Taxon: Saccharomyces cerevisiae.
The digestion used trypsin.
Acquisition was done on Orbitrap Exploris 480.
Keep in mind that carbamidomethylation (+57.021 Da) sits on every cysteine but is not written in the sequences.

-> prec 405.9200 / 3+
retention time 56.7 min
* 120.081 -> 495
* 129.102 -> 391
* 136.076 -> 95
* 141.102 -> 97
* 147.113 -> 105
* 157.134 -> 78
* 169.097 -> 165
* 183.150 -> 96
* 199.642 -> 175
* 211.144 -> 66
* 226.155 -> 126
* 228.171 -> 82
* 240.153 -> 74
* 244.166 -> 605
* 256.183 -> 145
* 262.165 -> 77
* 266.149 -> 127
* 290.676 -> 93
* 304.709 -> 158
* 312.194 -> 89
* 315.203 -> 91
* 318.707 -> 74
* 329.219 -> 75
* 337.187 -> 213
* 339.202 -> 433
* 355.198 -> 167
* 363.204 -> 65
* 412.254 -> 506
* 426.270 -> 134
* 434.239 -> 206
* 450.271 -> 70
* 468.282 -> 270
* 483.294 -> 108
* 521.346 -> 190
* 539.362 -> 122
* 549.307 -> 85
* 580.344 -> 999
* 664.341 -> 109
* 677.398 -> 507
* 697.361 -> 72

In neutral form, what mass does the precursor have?
The neutral mass is 1214.738 Da, from (m/z − 1.00728) × 3.

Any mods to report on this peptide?
Negative.

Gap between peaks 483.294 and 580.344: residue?
That is a gap of 97.050, so it matches proline (P) (residue mass 97.053).

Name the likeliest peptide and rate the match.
{"VKTPLPPAPAPK": 0.99}

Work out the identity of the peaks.
y1-H2O at 129.10; int PA-CO at 141.10; y1 at 147.11; int PA at 169.10; b2-NH3 at 211.14; y2-H2O at 226.16; b2 at 228.17; y2 at 244.17; int PPA at 266.15; y6++ at 290.68; b3-NH3 at 312.19; y3 at 315.20; b6++ at 318.71; b3 at 329.22; int PAPA at 337.19; y7++ at 339.20; int PPAP at 363.20; y4 at 412.25; b4 at 426.27; int PPAPA at 434.24; y5 at 483.29; b5-H2O at 521.35; b5 at 539.36; y6 at 580.34; y7 at 677.40

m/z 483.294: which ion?
The identity of the m/z 483.294 peak is y5: the last 5 residues (APAPK), charge 1+.

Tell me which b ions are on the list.
b2, b3, b4, b5 and b6.

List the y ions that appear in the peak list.
y1, y2, y3, y4, y5, y6 and y7.

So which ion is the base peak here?
It is y6 at m/z 580.344: the last 6 residues (PAPAPK), charge 1+.